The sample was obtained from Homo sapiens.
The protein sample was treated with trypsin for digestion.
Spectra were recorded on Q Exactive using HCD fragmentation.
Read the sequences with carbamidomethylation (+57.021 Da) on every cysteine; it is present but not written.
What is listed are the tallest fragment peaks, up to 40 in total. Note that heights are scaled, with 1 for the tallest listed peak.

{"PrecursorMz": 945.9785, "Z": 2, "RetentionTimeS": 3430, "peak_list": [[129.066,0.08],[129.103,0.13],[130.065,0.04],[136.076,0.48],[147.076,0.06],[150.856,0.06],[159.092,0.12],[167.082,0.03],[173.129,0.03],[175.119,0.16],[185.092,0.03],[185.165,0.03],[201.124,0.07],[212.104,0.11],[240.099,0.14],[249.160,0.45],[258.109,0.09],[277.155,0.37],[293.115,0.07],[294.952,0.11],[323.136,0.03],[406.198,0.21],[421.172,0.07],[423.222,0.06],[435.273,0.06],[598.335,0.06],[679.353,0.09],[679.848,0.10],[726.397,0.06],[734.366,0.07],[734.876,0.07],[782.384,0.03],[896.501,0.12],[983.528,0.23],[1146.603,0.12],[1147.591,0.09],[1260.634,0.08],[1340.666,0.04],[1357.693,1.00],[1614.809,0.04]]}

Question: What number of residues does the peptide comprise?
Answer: 15 residues long.

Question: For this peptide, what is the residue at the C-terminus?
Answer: Arginine (R)

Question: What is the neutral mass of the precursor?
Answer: Neutral mass = 2 × (m/z − 1.00728) = 1889.942 Da.

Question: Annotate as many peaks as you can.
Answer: 136.08 -> imm Y; 175.12 -> y1; 212.10 -> internal-PN; 240.10 -> internal-EQ-H2O; 249.16 -> a2; 258.11 -> internal-EQ; 277.16 -> b2; 293.12 -> internal-YE; 406.20 -> b3; 421.17 -> internal-YEQ; 435.27 -> y3; 598.34 -> y4; 679.35 -> y11^2; 726.40 -> y5; 734.37 -> y12-H2O^2; 734.88 -> y12-NH3^2; 896.50 -> y7; 983.53 -> y8; 1146.60 -> y9; 1260.63 -> y10; 1340.67 -> y11-NH3; 1357.69 -> y11; 1614.81 -> y13

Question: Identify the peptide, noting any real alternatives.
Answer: LYEQPNYSGLQYFLR
Confidence: high, 99%

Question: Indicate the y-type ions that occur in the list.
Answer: y1, y3, y4, y5, y7, y8, y9, y10, y11 and y13.

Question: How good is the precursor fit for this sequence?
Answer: Error +5.9 ppm vs. calculated m/z 945.9729.

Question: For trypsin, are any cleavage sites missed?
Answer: None.

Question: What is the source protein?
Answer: Gamma-crystallin D (CRYGD, P07320), residues 45 to 59.